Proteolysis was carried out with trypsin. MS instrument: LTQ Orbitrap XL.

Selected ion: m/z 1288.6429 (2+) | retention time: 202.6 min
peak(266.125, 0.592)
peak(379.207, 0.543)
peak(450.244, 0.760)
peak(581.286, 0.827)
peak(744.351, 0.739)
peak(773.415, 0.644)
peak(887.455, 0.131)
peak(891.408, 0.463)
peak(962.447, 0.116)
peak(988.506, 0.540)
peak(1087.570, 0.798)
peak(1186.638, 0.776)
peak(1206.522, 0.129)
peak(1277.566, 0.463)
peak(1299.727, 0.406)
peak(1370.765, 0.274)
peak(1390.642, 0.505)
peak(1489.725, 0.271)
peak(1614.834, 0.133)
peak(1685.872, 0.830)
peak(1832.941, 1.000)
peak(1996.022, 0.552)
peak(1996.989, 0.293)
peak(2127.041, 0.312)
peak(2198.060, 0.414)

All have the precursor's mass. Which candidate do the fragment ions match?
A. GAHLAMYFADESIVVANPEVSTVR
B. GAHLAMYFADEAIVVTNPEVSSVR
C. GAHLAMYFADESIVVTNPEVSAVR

B, sequence GAHLAMYFADEAIVVTNPEVSSVR.

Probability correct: 99%
Fragment ions:
  266.125 b3
  379.207 b4
  450.244 b5
  581.286 b6
  744.351 b7
  773.415 y7
  887.455 y8
  891.408 b8
  962.447 b9
  988.506 y9
  1087.570 y10
  1186.638 y11
  1206.522 b11
  1277.566 b12
  1299.727 y12
  1370.765 y13
  1390.642 b13
  1489.725 b14
  1614.834 y15
  1685.872 y16
  1832.941 y17
  1996.022 y18
  2127.041 y19
  2198.060 y20